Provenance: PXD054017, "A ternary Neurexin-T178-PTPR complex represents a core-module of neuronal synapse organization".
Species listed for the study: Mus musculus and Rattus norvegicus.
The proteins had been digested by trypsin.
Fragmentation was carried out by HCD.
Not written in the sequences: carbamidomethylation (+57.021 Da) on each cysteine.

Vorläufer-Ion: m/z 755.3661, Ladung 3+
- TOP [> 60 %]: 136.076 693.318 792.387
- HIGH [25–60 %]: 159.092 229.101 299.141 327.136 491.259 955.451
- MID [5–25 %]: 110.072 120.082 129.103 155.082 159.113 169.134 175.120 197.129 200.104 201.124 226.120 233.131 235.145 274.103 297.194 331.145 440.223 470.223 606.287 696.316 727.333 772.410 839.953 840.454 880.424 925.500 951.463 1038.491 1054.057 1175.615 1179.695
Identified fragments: 175.12: y1, 491.26: y4, 606.29: y5, 693.32: y6, 792.39: y7, 955.45: y8, 327.14: b2, 440.22: b3, 727.33: b6, 299.14: a2, 169.13: PV-CO internal, 197.13: PV internal, 201.12: VT internal, 274.10: TGD internal, 470.22: PVTGD internal, 136.08: Imm-Y
Candidate peptides:
1) YYLATDPVTGDLYVSDTNTR (prob. 90%)
Mods: none
Calculated monoisotopic mass: 2263.0645 Da
Mass error: +5.3 ppm
Intensity explained: 60%
Bonds covered: 9 of 19
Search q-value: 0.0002